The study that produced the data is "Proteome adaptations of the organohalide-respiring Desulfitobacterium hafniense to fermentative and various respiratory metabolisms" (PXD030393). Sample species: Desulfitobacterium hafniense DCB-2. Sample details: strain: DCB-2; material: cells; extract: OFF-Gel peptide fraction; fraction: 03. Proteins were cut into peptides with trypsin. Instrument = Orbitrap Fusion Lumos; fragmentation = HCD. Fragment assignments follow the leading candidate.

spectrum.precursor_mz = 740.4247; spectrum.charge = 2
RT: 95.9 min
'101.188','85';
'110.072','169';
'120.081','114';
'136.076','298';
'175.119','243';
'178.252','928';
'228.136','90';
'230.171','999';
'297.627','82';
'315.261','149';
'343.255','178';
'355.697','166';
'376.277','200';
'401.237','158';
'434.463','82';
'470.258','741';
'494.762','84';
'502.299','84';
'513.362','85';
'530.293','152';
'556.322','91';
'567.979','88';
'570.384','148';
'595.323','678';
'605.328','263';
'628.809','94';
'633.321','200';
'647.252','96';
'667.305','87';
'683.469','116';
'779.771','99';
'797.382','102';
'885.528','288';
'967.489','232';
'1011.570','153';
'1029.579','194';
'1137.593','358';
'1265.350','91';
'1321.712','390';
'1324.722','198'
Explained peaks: 175.119 (y1) | 595.323 (y5) | 797.382 (y7) | 967.489 (y9) | 1137.593 (y11) | 343.255 (b1) | 513.362 (b3) | 570.384 (b4) | 683.469 (b5) | 885.528 (b7) | 1029.579 (b9) | 1011.570 (b9-H2O) | 315.261 (a1) | 228.136 (int. GLG) | 136.076 (immonium Y) | 230.171 (cleaved tag)
Proposed sequence: [TMT6plex]-IGLGLSDGSYLR
Probability correct: 99%
Calculated monoisotopic mass: 1478.8296 Da
Error: +3.6 ppm
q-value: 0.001
Order taken from the database: G2-L3, S6-D7, G8-S9, Y10-L11